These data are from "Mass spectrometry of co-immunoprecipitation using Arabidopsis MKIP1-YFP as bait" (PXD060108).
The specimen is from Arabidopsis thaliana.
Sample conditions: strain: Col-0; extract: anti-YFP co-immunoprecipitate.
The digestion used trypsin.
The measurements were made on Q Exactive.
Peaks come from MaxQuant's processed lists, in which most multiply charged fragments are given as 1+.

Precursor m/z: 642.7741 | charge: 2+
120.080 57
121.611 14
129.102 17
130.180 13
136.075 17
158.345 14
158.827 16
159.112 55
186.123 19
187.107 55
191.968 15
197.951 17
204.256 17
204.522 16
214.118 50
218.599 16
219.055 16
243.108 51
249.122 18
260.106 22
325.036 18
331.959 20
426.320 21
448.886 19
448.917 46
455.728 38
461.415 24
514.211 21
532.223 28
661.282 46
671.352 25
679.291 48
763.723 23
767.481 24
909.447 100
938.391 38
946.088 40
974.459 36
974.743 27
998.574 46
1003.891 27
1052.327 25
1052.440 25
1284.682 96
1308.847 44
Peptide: FTSEDVMQNVD, probable, 90%
Formula: C53H81N13O22S
Calculated monoisotopic mass: 1283.5340 Da
Backbone bonds with an ion: 4 of 10
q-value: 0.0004
Protein: Large ribosomal subunit protein uL24z (RPL26A, P51414)
Residues: 136-146
Fragment ions: 120.080 -> imm. F, 679.291 -> b6, 661.282 -> b6-H2O, 938.391 -> b8, 1052.440 -> b9, 249.122 -> b2